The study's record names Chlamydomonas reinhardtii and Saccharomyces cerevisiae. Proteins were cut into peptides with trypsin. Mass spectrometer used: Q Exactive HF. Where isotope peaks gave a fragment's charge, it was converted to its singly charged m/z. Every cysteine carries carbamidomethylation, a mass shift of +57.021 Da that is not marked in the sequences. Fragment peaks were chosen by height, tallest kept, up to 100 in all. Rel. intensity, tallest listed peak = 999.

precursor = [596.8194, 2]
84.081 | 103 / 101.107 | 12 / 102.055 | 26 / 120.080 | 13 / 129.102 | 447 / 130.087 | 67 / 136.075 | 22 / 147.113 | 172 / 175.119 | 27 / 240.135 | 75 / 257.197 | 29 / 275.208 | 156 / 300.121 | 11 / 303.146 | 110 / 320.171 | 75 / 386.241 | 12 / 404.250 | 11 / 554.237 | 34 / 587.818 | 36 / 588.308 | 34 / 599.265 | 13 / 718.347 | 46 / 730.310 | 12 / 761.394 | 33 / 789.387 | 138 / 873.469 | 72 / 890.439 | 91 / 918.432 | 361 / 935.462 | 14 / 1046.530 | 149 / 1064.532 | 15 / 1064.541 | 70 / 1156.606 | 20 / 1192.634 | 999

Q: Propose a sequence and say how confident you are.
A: YRPETAAEKK
Chance of being right: 99%

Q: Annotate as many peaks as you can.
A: {"84.08": "Imm-K-NH3", "101.11": "Imm-K", "102.06": "Imm-E", "129.10": "y(1)-H2O", "130.09": "y(1)-NH3", "136.08": "Imm-Y", "147.11": "y(1)", "257.20": "y(2)-H2O", "275.21": "y(2)", "303.15": "b(2)-NH3", "320.17": "b(2)", "386.24": "y(3)-H2O", "404.25": "y(3)", "587.82": "precursor-H2O++", "588.31": "precursor-NH3++", "599.27": "internal-PETAAE", "718.35": "b(6)", "761.39": "a(7)", "789.39": "b(7)", "873.47": "y(8)", "890.44": "a(8)", "918.43": "b(8)", "1046.53": "b(9)", "1192.63": "precursor"}

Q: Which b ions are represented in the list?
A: b2, b6, b7, b8 and b9.

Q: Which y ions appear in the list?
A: y1, y2, y3 and y8.

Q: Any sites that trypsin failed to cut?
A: 1: after K9.

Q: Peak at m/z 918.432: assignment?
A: It is b(8) at m/z 918.432: the first 8 residues (YRPETAAE), charge 1+.